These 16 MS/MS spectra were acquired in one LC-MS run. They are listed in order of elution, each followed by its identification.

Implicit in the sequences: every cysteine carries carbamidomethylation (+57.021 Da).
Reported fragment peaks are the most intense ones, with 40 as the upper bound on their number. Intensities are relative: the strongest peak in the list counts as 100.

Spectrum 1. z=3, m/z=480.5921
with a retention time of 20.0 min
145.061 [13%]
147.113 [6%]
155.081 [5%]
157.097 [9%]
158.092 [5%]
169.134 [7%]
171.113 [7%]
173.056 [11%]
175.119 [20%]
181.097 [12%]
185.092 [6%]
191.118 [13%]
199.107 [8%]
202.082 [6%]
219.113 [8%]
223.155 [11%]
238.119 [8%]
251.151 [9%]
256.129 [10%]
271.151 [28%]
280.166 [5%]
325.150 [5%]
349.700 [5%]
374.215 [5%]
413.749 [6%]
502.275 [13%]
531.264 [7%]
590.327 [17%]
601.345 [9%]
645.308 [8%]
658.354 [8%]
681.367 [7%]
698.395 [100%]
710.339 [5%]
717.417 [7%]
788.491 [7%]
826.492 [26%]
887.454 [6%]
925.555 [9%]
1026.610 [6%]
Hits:
1. N(+0.98)GSGPTVKPVQQAR - high, 90%
Elemental formula: C60H102N20O21
Backbone bonds with an ion: 9 of 13
Source protein: Protein arg-6, mitochondrial (MMYC01_207292, A0A175VYM0)
Species: Madurella mycetomatis
Interpreted peaks: {"145.061": "a2+", "155.081": "int. GP", "158.092": "y1-NH3+", "171.113": "int. PT-CO", "173.056": "b2+", "175.119": "y1+", "181.097": "int. PT-H2O", "199.107": "int. PT", "202.082": "int. GSG", "238.119": "int. GPT-H2O", "256.129": "int. GPT", "349.700": "y6++", "374.215": "y3+", "413.749": "y7++", "502.275": "y4+", "601.345": "y5+", "681.367": "y6-NH3+", "698.395": "y6+", "826.492": "y7+", "925.555": "y8+", "1026.610": "y9+"}

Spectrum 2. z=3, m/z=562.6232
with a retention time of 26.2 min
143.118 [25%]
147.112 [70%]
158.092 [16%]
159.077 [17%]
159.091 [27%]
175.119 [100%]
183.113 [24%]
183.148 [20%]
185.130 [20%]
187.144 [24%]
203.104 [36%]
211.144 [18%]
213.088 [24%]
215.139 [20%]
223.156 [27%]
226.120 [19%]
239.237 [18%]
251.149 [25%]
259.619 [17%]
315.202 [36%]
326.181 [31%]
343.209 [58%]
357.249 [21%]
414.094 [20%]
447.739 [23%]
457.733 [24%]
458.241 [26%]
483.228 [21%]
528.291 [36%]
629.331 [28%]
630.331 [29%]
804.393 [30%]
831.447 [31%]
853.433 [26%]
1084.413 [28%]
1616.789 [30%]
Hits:
1. ITCHILDTTTGQPAR as its M+2 isotope - high, 90%
Elemental formula: C70H118N22O24S
Backbone bonds with an ion: 6 of 14
Source protein: hydroxyisourate hydrolase (MMYC01_203174, A0A175W1U3)
Species: Madurella mycetomatis
Interpreted peaks: {"158.092": "y1-NH3+", "175.119": "y1+", "187.144": "a2+", "215.139": "b2+", "326.181": "y3-NH3+", "343.209": "y3+", "528.291": "y5+", "629.331": "y6+", "630.331": "y6+ isotope", "831.447": "y8+", "853.433": "b7+"}

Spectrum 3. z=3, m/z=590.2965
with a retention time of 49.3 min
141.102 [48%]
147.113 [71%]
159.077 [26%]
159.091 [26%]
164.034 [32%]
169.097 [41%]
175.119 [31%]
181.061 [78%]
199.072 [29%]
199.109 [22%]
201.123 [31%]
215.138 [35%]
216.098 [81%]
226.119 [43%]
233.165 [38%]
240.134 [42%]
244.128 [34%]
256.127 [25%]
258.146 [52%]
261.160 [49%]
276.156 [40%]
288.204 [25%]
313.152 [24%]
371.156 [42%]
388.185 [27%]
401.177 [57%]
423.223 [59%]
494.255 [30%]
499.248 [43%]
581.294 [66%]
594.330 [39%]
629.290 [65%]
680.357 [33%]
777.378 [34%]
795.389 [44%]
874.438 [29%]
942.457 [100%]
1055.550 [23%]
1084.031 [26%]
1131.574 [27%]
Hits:
1. SQPASDKIFDVSAFEK - very high, 99%
Elemental formula: C79H121N19O27
Backbone bonds with an ion: 11 of 15
Source protein: 60S ribosomal protein L22 (MMYC01_206214, A0A175VVU1)
Species: Madurella mycetomatis
Interpreted peaks: {"141.102": "int. PA-CO", "147.113": "y1+", "159.077": "int. AS", "169.097": "int. PA", "199.072": "b2-NH3+", "216.098": "b2+", "226.119": "int. QP", "233.165": "int. IF-CO", "244.128": "int. DK", "256.127": "int. PAS", "258.146": "y2-H2O+", "261.160": "int. IF", "276.156": "y2+", "313.152": "b3+", "371.156": "int. PASD", "423.223": "y3+", "494.255": "y4+", "581.294": "y5+", "680.357": "y6+", "777.378": "y7-H2O+", "795.389": "y7+", "942.457": "y8+", "1055.550": "y9+"}

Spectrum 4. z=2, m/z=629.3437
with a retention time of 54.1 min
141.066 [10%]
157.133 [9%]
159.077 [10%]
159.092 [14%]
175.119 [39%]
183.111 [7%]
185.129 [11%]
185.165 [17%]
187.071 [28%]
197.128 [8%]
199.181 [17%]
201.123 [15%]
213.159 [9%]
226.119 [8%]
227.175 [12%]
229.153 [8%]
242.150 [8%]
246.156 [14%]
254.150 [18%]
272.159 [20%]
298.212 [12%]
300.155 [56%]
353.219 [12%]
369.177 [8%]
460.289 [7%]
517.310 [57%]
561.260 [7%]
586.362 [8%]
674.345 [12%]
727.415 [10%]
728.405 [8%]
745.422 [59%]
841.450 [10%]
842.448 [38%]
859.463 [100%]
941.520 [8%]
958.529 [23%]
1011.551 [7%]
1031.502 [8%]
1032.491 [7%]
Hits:
1. ADLVNN(+0.98)LGTIAR - high, 90%
Elemental formula: C53H92N16O19
Backbone bonds with an ion: 8 of 11
Source protein: Heat shock protein 90 (MMYC01_207924, A0A175VT02)
Species: Madurella mycetomatis
Interpreted peaks: {"157.133": "int. IA-CO", "159.077": "a2+", "175.119": "y1+", "185.129": "int. IA", "185.165": "int. LV-CO", "187.071": "b2+", "213.159": "int. LV", "246.156": "y2+", "272.159": "a3+", "300.155": "b3+", "460.289": "y4+", "517.310": "y5+", "727.415": "y7-H2O+", "745.422": "y7+", "841.450": "y8-H2O+", "859.463": "y8+", "958.529": "y9+"}

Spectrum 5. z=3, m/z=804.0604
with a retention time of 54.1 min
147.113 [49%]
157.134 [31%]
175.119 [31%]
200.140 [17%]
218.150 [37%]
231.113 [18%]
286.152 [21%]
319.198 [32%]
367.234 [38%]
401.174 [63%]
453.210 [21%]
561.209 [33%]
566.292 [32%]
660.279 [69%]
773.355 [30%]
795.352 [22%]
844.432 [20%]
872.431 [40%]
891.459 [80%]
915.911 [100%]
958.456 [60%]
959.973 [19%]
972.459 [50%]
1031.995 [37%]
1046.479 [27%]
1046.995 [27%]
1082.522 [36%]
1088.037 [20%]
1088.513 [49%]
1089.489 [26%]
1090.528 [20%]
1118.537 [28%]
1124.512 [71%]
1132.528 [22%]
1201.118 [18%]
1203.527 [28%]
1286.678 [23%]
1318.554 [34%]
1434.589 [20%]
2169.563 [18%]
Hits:
1. REDCVLVTDDDDRIAGIFTAK as its M+1 isotope - very high, 99%
Elemental formula: C101H165N29O37S
Backbone bonds with an ion: 15 of 20
Source protein: Meiotically up-regulated gene 70 protein (MMYC01_205395, A0A175W073)
Species: Madurella mycetomatis
Interpreted peaks: {"147.113": "y1+", "200.140": "y2-H2O+", "218.150": "y2+", "286.152": "b2+", "319.198": "y3+", "401.174": "b3+", "561.209": "b4+", "660.279": "b5+", "773.355": "b6+", "795.352": "b13++", "844.432": "a7+", "872.431": "b7+", "915.911": "b16++", "972.459": "b17++", "1088.513": "b9+", "1118.537": "y20-NH3++", "1203.527": "b10+", "1318.554": "b11+"}

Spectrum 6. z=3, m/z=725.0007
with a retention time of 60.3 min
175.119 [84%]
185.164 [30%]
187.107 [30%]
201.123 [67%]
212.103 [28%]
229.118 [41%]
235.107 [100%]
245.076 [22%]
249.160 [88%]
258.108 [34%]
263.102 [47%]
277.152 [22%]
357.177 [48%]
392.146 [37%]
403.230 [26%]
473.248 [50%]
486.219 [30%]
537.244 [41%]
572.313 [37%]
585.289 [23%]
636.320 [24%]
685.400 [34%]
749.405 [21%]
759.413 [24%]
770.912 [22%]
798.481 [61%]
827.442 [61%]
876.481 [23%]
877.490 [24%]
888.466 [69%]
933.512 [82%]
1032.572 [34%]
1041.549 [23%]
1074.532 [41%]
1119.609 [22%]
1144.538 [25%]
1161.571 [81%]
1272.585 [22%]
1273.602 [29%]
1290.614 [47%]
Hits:
1. IYDFEDVESWENNKLDR as its M+1 isotope - very high, 99%
Elemental formula: C96H138N24O34
Backbone bonds with an ion: 8 of 16
Source protein: Phospholipase (MMYC01_206256, A0A175VY89)
Species: Madurella mycetomatis
Interpreted peaks: {"175.119": "y1+", "249.160": "a2+", "277.152": "b2+", "392.146": "int. DFE", "403.230": "y3+", "759.413": "y6+", "888.466": "y7+", "1074.532": "y8+", "1144.538": "y9-NH3+", "1161.571": "y9+", "1272.585": "y10-H2O+", "1273.602": "y10-NH3+", "1290.614": "y10+"}

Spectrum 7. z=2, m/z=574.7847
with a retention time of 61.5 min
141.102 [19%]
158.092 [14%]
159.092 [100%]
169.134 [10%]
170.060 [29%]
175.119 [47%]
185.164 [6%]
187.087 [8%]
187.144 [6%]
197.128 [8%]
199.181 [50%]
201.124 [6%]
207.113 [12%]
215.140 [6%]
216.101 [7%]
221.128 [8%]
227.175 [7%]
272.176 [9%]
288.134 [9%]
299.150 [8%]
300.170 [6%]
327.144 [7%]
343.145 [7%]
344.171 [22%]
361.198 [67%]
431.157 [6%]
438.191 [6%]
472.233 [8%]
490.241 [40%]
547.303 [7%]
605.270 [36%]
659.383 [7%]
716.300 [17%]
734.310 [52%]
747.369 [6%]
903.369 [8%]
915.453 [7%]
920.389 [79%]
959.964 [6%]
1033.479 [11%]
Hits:
1. LLWEDEWR as its M+2 isotope - very high, 99%
Elemental formula: C54H75N13O15
Backbone bonds with an ion: 7 of 7
Source protein: Cyclin-dependent kinases regulatory subunit (MMYC01_204138, A0A175W9M0)
Species: Madurella mycetomatis
Interpreted peaks: {"158.092": "y1-NH3+", "159.092": "imm W", "175.119": "y1+", "199.181": "a2+", "227.175": "b2+", "272.176": "int. LW-CO", "300.170": "int. LW", "344.171": "y2-NH3+", "361.198": "y2+", "431.157": "int. WED", "472.233": "y3-H2O+", "490.241": "y3+", "605.270": "y4+", "716.300": "y5-H2O+", "734.310": "y5+", "903.369": "y6-NH3+", "920.389": "y6+", "1033.479": "y7+"}

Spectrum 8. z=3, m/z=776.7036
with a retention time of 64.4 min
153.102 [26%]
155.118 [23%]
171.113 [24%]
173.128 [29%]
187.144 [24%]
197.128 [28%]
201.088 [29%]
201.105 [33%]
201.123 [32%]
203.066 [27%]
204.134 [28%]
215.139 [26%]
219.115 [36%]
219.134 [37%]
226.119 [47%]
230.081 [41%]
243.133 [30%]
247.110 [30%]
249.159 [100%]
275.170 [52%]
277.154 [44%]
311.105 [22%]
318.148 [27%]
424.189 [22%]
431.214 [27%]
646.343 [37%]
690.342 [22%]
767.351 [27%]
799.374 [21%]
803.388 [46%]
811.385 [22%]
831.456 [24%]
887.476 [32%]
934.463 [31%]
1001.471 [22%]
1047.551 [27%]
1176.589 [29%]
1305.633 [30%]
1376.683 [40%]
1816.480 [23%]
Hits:
1. LYM(+15.99)VAEPMAEELCKEIEAGK as its M+1 isotope - high, 95%
Elemental formula: C100H163N23O34S3
Backbone bonds with an ion: 10 of 19
Source protein: Elongation factor 2 (MMYC01_204380, A0A175W8E2)
Species: Madurella mycetomatis
Interpreted peaks: {"204.134": "y2+", "249.159": "a2+", "275.170": "y3+", "277.154": "b2+", "318.148": "int. M(+15.99)VA", "424.189": "b3+", "646.343": "y6+", "934.463": "y8+", "1047.551": "y9+", "1176.589": "y10+", "1305.633": "y11+", "1376.683": "y12+"}

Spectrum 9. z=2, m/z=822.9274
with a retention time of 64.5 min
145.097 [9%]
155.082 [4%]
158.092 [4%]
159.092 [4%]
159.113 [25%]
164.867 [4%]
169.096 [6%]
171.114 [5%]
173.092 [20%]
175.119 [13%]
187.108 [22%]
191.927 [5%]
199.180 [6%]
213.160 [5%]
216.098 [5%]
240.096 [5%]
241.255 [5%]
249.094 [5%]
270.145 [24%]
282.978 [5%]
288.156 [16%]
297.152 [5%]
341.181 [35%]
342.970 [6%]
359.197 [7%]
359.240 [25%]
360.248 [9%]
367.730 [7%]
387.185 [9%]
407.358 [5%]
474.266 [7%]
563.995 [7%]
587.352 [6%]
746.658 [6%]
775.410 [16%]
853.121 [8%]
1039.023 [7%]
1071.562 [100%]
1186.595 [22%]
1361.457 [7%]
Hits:
1. SVTAVDPAQGMIDALR as its M+1 isotope - very high, 99%
Elemental formula: C69H118N20O24S
Backbone bonds with an ion: 10 of 15
Source protein: Malonyl-[acyl-carrier protein] O-methyltransferase (MMYC01_206009, A0A175VRR8)
Species: Madurella mycetomatis
Interpreted peaks: {"145.097": "int. TA-CO", "155.082": "int. TA-H2O", "158.092": "y1-NH3+", "159.113": "a2+", "169.096": "b2-H2O+", "171.114": "int. AV", "173.092": "int. TA", "175.119": "y1+", "187.108": "b2+", "270.145": "b3-H2O+", "288.156": "b3+", "341.181": "b4-H2O+", "359.197": "b4+", "359.240": "y3+", "387.185": "int. TAVD", "474.266": "y4+", "587.352": "y5+", "775.410": "y7+", "1071.562": "y10+", "1186.595": "y11+"}

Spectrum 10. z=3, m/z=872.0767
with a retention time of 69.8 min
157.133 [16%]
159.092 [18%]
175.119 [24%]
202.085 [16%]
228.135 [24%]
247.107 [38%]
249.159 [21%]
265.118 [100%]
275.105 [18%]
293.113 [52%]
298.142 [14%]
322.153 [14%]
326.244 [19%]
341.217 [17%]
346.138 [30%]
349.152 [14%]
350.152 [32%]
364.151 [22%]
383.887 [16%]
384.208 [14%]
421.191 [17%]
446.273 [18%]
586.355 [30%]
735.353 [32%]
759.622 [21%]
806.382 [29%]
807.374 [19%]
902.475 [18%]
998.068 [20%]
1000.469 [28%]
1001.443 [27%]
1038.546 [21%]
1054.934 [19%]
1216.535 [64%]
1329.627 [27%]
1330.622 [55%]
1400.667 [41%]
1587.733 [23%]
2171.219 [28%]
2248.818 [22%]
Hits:
1. EYALAN(+0.98)SLYWALSEGHACEISAR as its M+2 isotope - high, 85%
Elemental formula: C115H170N30O38S
Backbone bonds with an ion: 10 of 22
Source protein: ATP synthase subunit gamma (MMYC01_200549, A0A175WGP4)
Species: Madurella mycetomatis
Interpreted peaks: {"159.092": "imm W", "175.119": "y1+", "265.118": "a2+", "275.105": "b2-H2O+", "293.113": "b2+", "322.153": "int. YW-CO", "346.138": "b3-H2O+", "350.152": "int. YW", "364.151": "b3+", "421.191": "int. YWA", "446.273": "y4+", "735.353": "y6+", "806.382": "y7+", "1000.469": "y9+", "1216.535": "y11+", "1329.627": "y12+", "1330.622": "y12+ isotope", "1400.667": "y13+"}

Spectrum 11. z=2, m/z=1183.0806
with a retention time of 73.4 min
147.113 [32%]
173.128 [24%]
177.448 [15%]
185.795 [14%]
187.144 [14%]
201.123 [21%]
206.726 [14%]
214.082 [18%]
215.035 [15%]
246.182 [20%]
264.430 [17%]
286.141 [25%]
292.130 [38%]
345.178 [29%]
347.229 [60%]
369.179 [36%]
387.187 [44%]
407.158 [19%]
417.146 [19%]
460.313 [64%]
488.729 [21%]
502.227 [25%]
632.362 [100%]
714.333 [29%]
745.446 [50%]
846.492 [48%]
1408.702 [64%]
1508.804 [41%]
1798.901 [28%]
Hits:
1. YGSGSLSGFVSQDTMTIGDITVK as its M+2 isotope - high, 90%
Elemental formula: C102H163N25O37S
Backbone bonds with an ion: 9 of 22
Source protein: Vacuolar protease A (MMYC01_206051, A0A175VZZ4)
Species: Madurella mycetomatis
Interpreted peaks: {"147.113": "y1+", "173.128": "int. SL-CO", "201.123": "int. SL", "246.182": "y2+", "286.141": "int. IGD", "292.130": "int. SGF", "345.178": "int. SGSL", "347.229": "y3+", "387.187": "int. TIGD", "460.313": "y4+", "632.362": "y6+", "745.446": "y7+", "846.492": "y8+", "1408.702": "y13+", "1798.901": "y17+"}

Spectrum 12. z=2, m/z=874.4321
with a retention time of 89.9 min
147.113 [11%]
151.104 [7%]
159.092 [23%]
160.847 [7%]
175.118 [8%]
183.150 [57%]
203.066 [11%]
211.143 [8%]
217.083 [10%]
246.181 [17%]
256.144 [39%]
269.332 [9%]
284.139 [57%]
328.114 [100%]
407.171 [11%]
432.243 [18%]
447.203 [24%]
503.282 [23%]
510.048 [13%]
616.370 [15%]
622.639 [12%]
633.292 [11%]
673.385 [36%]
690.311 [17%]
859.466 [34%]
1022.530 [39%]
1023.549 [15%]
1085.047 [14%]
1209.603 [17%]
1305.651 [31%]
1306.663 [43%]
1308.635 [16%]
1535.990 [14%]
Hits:
1. DDPIPWYWGIAGEVK as its M+2 isotope - very high, 99%
Elemental formula: C84H116N18O23
Backbone bonds with an ion: 10 of 14
Source protein: Sterol 24-C-methyltransferase (MMYC01_206857, A0A175VZF3)
Species: Madurella mycetomatis
Interpreted peaks: {"147.113": "y1+", "159.092": "imm W", "183.150": "int. PI-CO", "203.066": "a2+", "211.143": "int. PI", "246.181": "y2+", "256.144": "int. PW-CO", "284.139": "int. PW", "328.114": "b3+", "407.171": "int. YWG", "432.243": "y4+", "447.203": "int. PWY", "503.282": "y5+", "616.370": "y6+", "673.385": "y7+", "859.466": "y8+", "1022.530": "y9+", "1305.651": "y11+", "1306.663": "y11+ isotope"}

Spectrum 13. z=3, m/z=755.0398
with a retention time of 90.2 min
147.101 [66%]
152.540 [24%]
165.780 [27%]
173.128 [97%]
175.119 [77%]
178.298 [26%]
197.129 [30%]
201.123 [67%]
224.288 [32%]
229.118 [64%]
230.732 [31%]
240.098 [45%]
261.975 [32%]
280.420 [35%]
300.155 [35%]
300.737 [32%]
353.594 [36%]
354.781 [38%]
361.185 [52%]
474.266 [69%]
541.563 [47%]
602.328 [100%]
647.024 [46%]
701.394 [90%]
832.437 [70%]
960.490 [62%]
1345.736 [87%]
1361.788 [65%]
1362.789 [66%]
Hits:
1. SLGEILTDDEVEQMVQLADR as its M+2 isotope - high, 90%
Elemental formula: C94H157N25O37S
Backbone bonds with an ion: 8 of 19
Source protein: Calmodulin (MMYC01_209997, A0A175VRC8)
Species: Madurella mycetomatis
Interpreted peaks: {"173.128": "a2+", "175.119": "y1+", "201.123": "b2+", "229.118": "int. EV", "300.155": "int. LGE", "361.185": "y3+", "474.266": "y4+", "602.328": "y5+", "701.394": "y6+", "832.437": "y7+", "960.490": "y8+"}

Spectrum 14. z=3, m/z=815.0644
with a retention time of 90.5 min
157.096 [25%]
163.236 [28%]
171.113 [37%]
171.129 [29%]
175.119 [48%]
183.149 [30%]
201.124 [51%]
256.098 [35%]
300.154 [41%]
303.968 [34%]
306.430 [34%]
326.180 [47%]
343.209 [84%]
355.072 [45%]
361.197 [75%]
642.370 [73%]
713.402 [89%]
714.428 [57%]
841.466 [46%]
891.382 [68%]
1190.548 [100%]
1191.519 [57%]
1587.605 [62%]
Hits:
1. IGEEFDRDLDYFTQAWLPAR as its M+1 isotope - high, 90%
Elemental formula: C112H160N28O34
Backbone bonds with an ion: 8 of 19
Source protein: Uncharacterized protein (MMYC01_205783, A0A175W2B6)
Species: Madurella mycetomatis
Interpreted peaks: {"171.113": "b2+", "175.119": "y1+", "300.154": "b3+", "326.180": "y3-NH3+", "343.209": "y3+", "642.370": "y5+", "713.402": "y6+", "841.466": "y7+", "1190.548": "b10+"}

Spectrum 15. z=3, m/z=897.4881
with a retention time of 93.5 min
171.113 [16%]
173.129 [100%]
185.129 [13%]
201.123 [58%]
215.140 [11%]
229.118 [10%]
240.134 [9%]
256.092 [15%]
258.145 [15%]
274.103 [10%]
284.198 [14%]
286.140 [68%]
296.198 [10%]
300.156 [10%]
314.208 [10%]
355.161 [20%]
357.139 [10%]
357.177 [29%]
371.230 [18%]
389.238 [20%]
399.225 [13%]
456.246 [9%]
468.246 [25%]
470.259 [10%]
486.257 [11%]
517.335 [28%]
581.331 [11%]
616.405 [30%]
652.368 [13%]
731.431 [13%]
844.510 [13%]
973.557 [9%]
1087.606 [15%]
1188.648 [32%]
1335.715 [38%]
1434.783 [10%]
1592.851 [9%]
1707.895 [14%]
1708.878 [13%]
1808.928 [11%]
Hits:
1. SILGDLAVLTN(+0.98)GTVFTNELDVKLEK - high, 90%
Elemental formula: C120H200N28O41
Backbone bonds with an ion: 17 of 24
Source protein: Heat shock protein 60 (MMYC01_201385, A0A175WCI9)
Species: Madurella mycetomatis
Interpreted peaks: {"171.113": "int. LG", "173.129": "a2+", "185.129": "int. LA", "201.123": "b2+", "215.140": "int. LT", "229.118": "int. DL", "256.092": "int. TN(+0.98)G-H2O", "258.145": "y2-H2O+", "274.103": "int. TN(+0.98)G", "284.198": "int. ILG", "286.140": "int. LGD", "296.198": "b3-H2O+", "300.156": "int. DLA", "314.208": "b3+", "357.177": "int. NEL", "371.230": "b4+", "389.238": "y3+", "399.225": "int. ILGD", "468.246": "b5-H2O+", "486.257": "b5+", "517.335": "y4+", "581.331": "b6-H2O+", "616.405": "y5+", "652.368": "b7-H2O+", "731.431": "y6+", "844.510": "y7+", "973.557": "y8+", "1087.606": "y9+", "1188.648": "y10+", "1335.715": "y11+", "1434.783": "y12+", "1592.851": "y14+", "1707.895": "y15+", "1808.928": "y16+"}

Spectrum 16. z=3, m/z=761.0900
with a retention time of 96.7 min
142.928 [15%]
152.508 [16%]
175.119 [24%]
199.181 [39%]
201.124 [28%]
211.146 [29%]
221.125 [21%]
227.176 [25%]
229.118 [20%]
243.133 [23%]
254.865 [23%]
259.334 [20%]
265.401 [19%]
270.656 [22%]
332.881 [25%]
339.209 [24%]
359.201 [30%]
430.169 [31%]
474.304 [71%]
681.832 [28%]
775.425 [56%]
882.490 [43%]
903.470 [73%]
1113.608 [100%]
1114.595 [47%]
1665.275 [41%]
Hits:
1. LLEQGDLILATPIQWDVLSR as its M+1 isotope - high, 90%
Elemental formula: C104H170N26O31
Backbone bonds with an ion: 6 of 19
Source protein: RNA helicase (MMYC01_200512, A0A175WJM2)
Species: Madurella mycetomatis
Interpreted peaks: {"175.119": "y1+", "199.181": "a2+", "201.124": "int. LS", "211.146": "int. PI", "227.176": "b2+", "229.118": "int. DL", "243.133": "int. LE", "474.304": "y4+", "882.490": "b8+", "903.470": "y7+", "1113.608": "y9+"}

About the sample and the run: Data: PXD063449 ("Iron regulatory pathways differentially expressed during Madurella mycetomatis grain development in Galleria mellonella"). This one is from Madurella mycetomatis. Sample conditions: strain: MM55; material: mycelia; treatment: iron limitation; time: 7 days; medium: iron-deplete yeast nitrogen base with glucose and glutamine, pH 6.5; extract: SDS lysate, FASP tryptic digest. Protease used: trypsin. Fragment spectra were generated by HCD and measured on Q Exactive.